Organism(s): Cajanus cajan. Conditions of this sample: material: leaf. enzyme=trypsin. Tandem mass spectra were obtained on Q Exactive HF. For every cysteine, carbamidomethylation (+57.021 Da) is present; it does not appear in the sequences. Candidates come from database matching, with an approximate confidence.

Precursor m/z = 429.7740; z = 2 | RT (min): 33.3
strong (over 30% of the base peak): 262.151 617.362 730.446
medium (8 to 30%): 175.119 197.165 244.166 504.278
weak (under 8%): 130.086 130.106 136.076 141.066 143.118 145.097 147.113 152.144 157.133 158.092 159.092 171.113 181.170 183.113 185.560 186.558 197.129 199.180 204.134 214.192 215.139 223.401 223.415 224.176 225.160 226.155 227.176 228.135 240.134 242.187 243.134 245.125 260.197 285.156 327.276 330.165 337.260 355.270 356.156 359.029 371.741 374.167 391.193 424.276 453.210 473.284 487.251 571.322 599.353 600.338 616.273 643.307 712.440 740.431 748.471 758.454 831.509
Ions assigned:
m/z 175.119: y1
m/z 262.151: y2
m/z 391.193: y3
m/z 504.278: y4
m/z 617.362: y5
m/z 730.446: y6
m/z 242.187: b2
m/z 355.270: b3
m/z 158.092: y1-NH3
m/z 245.125: y2-NH3
m/z 374.167: y3-NH3
m/z 487.251: y4-NH3
m/z 599.353: y5-H2O
m/z 600.338: y5-NH3
m/z 712.440: y6-H2O
m/z 224.176: b2-H2O
m/z 225.160: b2-NH3
m/z 337.260: b3-H2O
m/z 214.192: a2
m/z 327.276: a3
m/z 199.180: int(IL-CO)
m/z 215.139: int(LE-CO)
m/z 227.176: int(IL)
m/z 243.134: int(LE)
m/z 330.165: int(LES)
Peptide call: KILLESR
Match probability: 99%
Modifications: none
Precursor error: -0.0 ppm
Share of listed intensity explained: 67%
From protein: Peptidase M16C associated domain-containing protein (KK1_033364, A0A151RRD0)
Organism: Cajanus cajan
Measured neutral mass: 857.533 Da
Order not fixed by the main ion series: none